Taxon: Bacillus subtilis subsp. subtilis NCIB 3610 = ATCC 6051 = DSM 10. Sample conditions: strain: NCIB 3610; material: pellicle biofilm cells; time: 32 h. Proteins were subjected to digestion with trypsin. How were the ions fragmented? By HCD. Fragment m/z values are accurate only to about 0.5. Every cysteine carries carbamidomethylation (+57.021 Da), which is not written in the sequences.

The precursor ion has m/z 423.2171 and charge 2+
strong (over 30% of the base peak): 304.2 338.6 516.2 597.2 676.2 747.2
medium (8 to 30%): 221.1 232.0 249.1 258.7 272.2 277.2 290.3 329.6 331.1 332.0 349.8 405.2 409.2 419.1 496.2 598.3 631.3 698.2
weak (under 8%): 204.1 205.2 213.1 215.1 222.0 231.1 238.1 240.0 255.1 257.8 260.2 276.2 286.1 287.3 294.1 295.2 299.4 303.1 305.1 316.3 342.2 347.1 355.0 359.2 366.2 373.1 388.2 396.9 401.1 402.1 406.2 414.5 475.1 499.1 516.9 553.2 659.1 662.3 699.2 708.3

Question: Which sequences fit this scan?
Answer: {"FTTSHPR": 0.98}

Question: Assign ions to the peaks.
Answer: y5 597.2, a2 221.1, y6 698.2, y2 272.2, y4 496.2, b2 249.1, b2-NH3 232.0, y6(2+) 349.8, y5+i 598.3, b4-H2O 419.1, y3 409.2, y6+i 699.2

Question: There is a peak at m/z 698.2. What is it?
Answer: m/z 698.2, ion y6, the last 6 residues (TTSHPR), charge 1+.

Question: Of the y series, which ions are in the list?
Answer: y2, y3, y4, y5 and y6.

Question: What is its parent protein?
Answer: tRNA-2-methylthio-N(6)-dimethylallyladenosine synthase (miaB, O31778), residues 298 to 304.

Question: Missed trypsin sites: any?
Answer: Zero missed sites.